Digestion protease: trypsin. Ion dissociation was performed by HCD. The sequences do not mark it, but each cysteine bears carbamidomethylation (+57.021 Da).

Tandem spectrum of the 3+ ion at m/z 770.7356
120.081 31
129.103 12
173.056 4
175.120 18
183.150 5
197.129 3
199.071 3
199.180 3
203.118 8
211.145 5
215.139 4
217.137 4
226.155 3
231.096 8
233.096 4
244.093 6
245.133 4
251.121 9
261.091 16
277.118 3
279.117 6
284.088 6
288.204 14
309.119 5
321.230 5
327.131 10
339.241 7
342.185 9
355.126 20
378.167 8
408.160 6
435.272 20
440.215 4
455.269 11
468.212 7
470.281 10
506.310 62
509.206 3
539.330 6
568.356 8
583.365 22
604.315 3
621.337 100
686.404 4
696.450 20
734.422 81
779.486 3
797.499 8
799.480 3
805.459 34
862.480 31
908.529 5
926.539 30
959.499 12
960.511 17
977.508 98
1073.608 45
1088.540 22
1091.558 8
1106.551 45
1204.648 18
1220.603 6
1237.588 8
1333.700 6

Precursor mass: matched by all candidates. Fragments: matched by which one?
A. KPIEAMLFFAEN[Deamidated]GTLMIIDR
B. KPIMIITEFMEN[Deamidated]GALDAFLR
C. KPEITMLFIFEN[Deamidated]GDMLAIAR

KPIMIITEFMEN[Deamidated]GALDAFLR, option B. The counts of b and y ions that match are 4 for A, 22 for B and 6 for C.

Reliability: almost certain, 99%
Explained peaks:
immonium F	120.081
internal N[Deamidated]G	173.056
y1	175.120
internal PI-CO	183.150
internal IT-H2O	197.129
internal PI	211.145
internal IT	215.139
internal IM-CO	217.137
b2	226.155
internal TE	231.096
internal ME-CO	233.096
internal N[Deamidated]GA	244.093
internal IM	245.133
internal FM-CO	251.121
internal ME	261.091
internal EF	277.118
internal FM	279.117
y2	288.204
b3-H2O	321.230
b3	339.241
internal PIM	342.185
internal TEF	378.167
internal EFM	408.160
y3	435.272
internal PIMI	455.269
b4	470.281
y4	506.310
internal TEFM	509.206
internal PIMII	568.356
b5	583.365
y5-NH3	604.315
y5	621.337
b6	696.450
y6	734.422
b7-H2O	779.486
b7	797.499
y7	805.459
y8	862.480
b8-H2O	908.529
b8	926.539
y9-H2O	959.499
y9	977.508
b9	1073.608
y10-H2O	1088.540
y19^2	1091.558
y10	1106.551
b10	1204.648
y11	1237.588
b11	1333.700